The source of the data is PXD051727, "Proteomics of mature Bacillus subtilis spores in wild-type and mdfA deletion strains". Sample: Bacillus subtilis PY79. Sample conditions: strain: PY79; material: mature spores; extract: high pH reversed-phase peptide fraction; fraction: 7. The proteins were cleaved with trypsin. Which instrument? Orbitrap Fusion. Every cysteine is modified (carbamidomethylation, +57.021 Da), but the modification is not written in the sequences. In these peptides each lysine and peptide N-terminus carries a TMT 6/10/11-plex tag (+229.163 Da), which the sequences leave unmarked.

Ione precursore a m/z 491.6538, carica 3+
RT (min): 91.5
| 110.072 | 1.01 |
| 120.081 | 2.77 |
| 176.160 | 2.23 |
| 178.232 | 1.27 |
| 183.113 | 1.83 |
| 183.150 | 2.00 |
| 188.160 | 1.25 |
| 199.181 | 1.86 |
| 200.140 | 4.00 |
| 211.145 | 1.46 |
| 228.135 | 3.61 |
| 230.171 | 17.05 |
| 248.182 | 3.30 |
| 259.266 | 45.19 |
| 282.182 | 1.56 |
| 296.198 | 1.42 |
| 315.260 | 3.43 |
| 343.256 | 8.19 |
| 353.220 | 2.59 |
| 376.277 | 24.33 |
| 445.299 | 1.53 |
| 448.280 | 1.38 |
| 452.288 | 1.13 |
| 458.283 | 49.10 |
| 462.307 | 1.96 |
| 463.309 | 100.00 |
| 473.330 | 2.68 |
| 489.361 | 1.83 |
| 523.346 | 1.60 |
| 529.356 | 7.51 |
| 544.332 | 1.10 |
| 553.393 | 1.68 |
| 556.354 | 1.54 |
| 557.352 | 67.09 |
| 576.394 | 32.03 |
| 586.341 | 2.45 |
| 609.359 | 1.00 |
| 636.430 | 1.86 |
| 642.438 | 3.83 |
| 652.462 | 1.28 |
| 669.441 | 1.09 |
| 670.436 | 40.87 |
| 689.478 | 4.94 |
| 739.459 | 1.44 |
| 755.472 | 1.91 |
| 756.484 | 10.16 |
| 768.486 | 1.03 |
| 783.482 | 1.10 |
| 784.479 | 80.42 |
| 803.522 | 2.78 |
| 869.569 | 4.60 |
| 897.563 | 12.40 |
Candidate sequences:
1. LDVINLISK: 99%
Modified residues: only the fixed ones
Monoisotopic mass: 1471.9380 Da
Mass error: +1.1 ppm
Share of listed intensity explained: 83%
Cleavages seen: 8 of 8
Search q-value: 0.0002
Protein match: Trehalose-6-phosphate hydrolase (treA, P39795)
Neutral mass: 1471.940 Da
Order not fixed by the main ion series: none
Identified fragments: internal IN-CO at 200.140; internal IN at 228.135; whole tag at 230.171; a1 at 315.260; b1 at 343.256; y1 at 376.277; y2-H2O at 445.299; b2 at 458.283; y2 at 463.309; a3 at 529.356; b3 at 557.352; y3 at 576.394; a4 at 642.438; b4 at 670.436; y4 at 689.478; a5 at 756.484; b5 at 784.479; y5 at 803.522; a6 at 869.569; b6 at 897.563